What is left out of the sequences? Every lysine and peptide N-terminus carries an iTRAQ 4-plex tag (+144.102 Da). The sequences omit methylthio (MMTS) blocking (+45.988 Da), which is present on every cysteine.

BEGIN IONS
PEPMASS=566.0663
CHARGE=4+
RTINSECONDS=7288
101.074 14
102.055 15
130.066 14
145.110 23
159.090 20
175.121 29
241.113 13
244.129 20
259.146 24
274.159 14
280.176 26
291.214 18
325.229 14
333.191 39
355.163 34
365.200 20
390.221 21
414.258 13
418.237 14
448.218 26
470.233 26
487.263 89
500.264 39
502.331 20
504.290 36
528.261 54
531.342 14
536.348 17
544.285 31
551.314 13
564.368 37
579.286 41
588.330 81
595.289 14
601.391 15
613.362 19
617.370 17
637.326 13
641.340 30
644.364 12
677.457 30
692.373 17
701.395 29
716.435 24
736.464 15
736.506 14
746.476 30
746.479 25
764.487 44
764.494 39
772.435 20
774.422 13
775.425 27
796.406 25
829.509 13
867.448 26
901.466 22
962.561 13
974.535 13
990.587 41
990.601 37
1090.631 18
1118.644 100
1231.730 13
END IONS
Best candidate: FKISPEQLEEAITPNTR - almost certain, 99%
Molecular formula: C95[13C]6H165N25[15N]2O31
Monoisotopic mass: 2260.2307 Da
Mass error: +2.4 ppm
Backbone bonds with an ion: 11 of 16
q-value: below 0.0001
Protein match: Aminotransferase (DN052_15670, A0A2W1K0N7)
Residues: 151-167
Taxon: Acidithiobacillus ferrooxidans
Order taken from the database: F1-K2, P5-E6, I12-T13, P14-T16
Marked peaks: 102.055: immonium E, 145.110: whole tag, 175.121: y1, 355.163: int. PEQ, 470.233: y4-NH3, 487.263: y4, 551.314: b7-NH3(2+), 564.368: b2, 677.457: b3, 701.395: y6, 746.479: b4-H2O, 764.494: b4, 772.435: y7, 901.466: y8, 990.587: b6, 1118.644: b7, 1231.730: b8

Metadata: The sample was prepared from Acidithiobacillus ferrooxidans ATCC 53993. The proteins underwent trypsin digestion. Mass spectrometer: TripleTOF 5600.